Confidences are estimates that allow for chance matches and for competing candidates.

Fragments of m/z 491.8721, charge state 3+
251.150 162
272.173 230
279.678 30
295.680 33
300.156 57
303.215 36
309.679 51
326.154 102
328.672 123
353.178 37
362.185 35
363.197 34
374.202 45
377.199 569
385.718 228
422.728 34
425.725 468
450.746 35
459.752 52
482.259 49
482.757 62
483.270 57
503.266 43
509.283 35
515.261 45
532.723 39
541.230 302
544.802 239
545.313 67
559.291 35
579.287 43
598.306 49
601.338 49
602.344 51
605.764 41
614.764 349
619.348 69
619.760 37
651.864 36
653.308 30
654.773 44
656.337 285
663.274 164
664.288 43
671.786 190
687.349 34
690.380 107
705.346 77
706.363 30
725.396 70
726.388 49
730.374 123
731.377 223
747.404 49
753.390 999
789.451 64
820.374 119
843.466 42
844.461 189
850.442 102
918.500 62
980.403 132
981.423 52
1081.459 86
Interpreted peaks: 303.215 is y2, 353.178 is y5^2+, 541.230 is y8^2+, 605.764 is y9-H2O^2+, 614.764 is y9^2+, 663.274 is y10-NH3^2+, 671.786 is y10^2+, 705.346 is y5, 820.374 is y6, 980.403 is y7, 1081.459 is y8
Proposed peptide: MNFTC(cam)DNC(cam)QKR
Est. probability: 0.99
Mods: carbamidomethylation on C5 and carbamidomethylation on C8 | Molecular formula: C57H92N20O20S3 | Monoisotopic mass: 1472.5959 Da | Precursor error: -1.0 ppm | Intensity explained: 21% | Backbone bonds with an ion: 7 of 10 | Source protein: MJ0042 family finger-like domain protein (MXAN_5723, Q1D0G2) | Taxon: Myxococcus xanthus

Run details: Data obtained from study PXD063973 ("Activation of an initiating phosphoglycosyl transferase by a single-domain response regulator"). Species sampled: Myxococcus xanthus DK 1622. Conditions of this sample: strain: DK1622 background; material: cells. Proteolysis: trypsin. Fragmentation was carried out by HCD, with Orbitrap Exploris 480 as the instrument.